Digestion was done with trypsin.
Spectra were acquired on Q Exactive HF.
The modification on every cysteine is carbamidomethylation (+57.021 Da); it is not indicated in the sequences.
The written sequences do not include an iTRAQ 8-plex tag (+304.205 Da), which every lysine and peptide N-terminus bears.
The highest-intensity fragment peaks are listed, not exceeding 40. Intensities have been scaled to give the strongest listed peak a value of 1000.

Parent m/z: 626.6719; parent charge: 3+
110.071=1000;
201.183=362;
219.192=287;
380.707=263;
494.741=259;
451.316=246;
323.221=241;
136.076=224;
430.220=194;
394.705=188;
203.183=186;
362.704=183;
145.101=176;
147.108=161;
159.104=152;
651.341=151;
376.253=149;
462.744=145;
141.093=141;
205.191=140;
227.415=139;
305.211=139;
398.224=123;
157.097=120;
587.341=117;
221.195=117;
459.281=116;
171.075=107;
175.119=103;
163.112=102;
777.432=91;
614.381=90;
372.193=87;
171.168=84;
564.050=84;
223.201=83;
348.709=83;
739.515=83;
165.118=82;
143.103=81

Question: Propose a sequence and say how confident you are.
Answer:
1. AM(ox)QHAEIYYK (0.99)

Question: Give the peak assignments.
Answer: 110.071: immonium H | 136.076: immonium Y | 305.211: tag ion | 376.253: b1 | 380.707: y3-NH3++ | 394.705: b4++ | 430.220: b5++ | 451.316: y1 | 494.741: b6++ | 587.341: b3-CH4SO | 614.381: y2 | 651.341: b3 | 777.432: y3

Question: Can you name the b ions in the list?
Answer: b1, b3, b4, b5 and b6.

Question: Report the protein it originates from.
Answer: Polysaccharide biosynthesis domain containing 1 (PBDC1, A0A452ENR6), residues 51 to 60.

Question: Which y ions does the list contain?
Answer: y1, y2 and y3.